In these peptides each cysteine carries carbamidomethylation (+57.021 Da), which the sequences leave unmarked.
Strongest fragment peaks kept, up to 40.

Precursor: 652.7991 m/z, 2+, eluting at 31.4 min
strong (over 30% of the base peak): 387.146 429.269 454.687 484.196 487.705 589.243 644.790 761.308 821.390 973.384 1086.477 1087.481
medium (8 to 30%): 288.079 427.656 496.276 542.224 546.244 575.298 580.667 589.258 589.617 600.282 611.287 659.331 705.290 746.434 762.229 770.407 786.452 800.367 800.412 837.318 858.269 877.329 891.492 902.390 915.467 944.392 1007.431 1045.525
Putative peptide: DGDPVGYGDPLIS
P(correct): 99%
Mods: none | Precursor mass error: -7.3 ppm | Matched intensity: 37% | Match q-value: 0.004 | Residues the ladder does not order: D1-D3, P4-V5, G6-G8, I12-S13
Peak assignments: 288.079 [b3], 429.269 [y4], 484.196 [b5], 589.258 [internal PVGYGD], 761.308 [b8], 821.390 [y8], 973.384 [b10], 1086.477 [b11], 1087.481 [b11 isotope]

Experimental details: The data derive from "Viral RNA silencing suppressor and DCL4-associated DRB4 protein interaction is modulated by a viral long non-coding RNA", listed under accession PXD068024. The sample originates from Nicotiana benthamiana. Recorded for this sample: material: leaf; treatment: TurboID-EYFP-p14 (bait); extract: streptavidin enrichment of biotinylated proteins; dose: 200 µM biotin; time: 40 h post-infiltration plus 6 h biotin; method: timsTOF Pro 2, DDA. The sample was digested using trypsin.